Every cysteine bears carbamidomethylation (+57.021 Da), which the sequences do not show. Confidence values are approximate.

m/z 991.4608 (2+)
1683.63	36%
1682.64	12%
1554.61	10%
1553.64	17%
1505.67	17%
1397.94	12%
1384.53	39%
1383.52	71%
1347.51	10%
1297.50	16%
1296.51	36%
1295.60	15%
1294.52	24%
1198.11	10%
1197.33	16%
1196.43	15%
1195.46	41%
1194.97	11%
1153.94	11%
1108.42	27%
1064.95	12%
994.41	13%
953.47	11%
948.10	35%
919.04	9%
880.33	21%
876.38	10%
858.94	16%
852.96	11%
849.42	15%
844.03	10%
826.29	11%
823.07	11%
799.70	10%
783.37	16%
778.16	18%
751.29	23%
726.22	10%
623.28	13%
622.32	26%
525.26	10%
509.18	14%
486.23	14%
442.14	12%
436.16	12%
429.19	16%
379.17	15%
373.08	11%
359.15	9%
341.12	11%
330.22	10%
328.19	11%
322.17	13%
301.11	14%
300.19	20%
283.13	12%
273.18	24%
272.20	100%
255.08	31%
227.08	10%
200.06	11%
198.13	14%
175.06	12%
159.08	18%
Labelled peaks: {"y1 +R": 175.06, "y2 +F": 322.17, "y3 +G": 379.17, "y5 +NE": 622.32, "y6 +E": 751.29, "y7 +E": 880.33, "y9 +DL": 1108.42, "y10 +S": 1195.46, "y11 +T": 1296.51, "y12 +S": 1383.52, "y14 +GL": 1553.64, "y15 +E": 1682.64, "b2 +WI": 300.19, "b3 +E": 429.19, "b4 +G": 486.23, "b2-17": 283.13, "a2": 272.20, "y5+i": 623.28, "y10+i": 1196.43, "y11+i": 1297.50, "y12+i": 1384.53, "y14+i": 1554.61}
Likeliest peptide: WIEGLSTSDLEENEGFR - near certain
Calculated mass: 1980.9065 Da
Intensity explained: 49%
Backbone bonds with an ion: 13 of 16
Source protein: Uncharacterized protein (Tery_1809, Q114K8)
Precursor neutral mass: 1980.907 Da

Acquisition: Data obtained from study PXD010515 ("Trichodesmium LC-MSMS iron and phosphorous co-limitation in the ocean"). The sample was taken from Trichodesmium erythraeum IMS101. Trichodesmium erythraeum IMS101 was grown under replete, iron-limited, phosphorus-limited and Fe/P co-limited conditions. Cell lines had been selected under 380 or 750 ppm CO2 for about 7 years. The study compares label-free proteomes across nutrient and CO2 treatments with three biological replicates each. The sample: strain: IMS101. Cleavage enzyme: trypsin. Acquisition instrument: Orbitrap Fusion. Low-resolution MS/MS; allow 0.5 m/z on fragment masses.